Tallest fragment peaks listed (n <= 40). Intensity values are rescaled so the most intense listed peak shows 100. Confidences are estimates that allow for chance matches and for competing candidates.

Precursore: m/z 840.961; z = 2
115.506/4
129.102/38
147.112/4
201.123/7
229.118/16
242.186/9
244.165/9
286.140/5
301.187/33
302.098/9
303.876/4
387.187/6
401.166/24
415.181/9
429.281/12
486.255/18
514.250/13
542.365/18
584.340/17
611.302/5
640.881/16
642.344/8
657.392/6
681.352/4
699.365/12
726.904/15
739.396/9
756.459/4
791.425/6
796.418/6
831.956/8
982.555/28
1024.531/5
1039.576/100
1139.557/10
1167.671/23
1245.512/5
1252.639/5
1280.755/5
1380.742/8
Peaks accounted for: 147.112 y1; 244.165 y2; 301.187 y3; 429.281 y4; 542.365 y5; 657.392 y6; 756.459 y7; 982.555 y9; 1039.576 y10; 1167.671 y11; 584.340 y11²⁺; 1280.755 y12; 640.881 y12²⁺; 726.904 y14²⁺; 791.425 y15²⁺; 229.118 b2; 286.140 b3; 401.166 b4; 514.250 b5; 642.344 b6; 699.365 b7; 796.418 b8; 1024.531 b10; 1139.557 b11; 1252.639 b12; 1380.742 b13; 129.102 y1-H2O; 681.352 b7-H2O; 201.123 a2; 486.255 a5; 831.956 precursor-H2O²⁺; 242.186 int LK; 302.098 int EGD; 415.181 int EGDL
Candidate: VEGDLKGPEVDIKGPK (prob. 50%); else VEGDLKGPEVDLKGPK (prob. 50%)
Leucine and isoleucine cannot be told apart here.

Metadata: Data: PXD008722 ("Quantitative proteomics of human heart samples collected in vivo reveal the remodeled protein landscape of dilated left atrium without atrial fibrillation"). Derived from Homo sapiens. Recorded for this sample: material: right atrium biopsy; clinical group: mitral valve regurgitation; fraction: 1. Proteolysis: trypsin. Acquired on Q Exactive with HCD.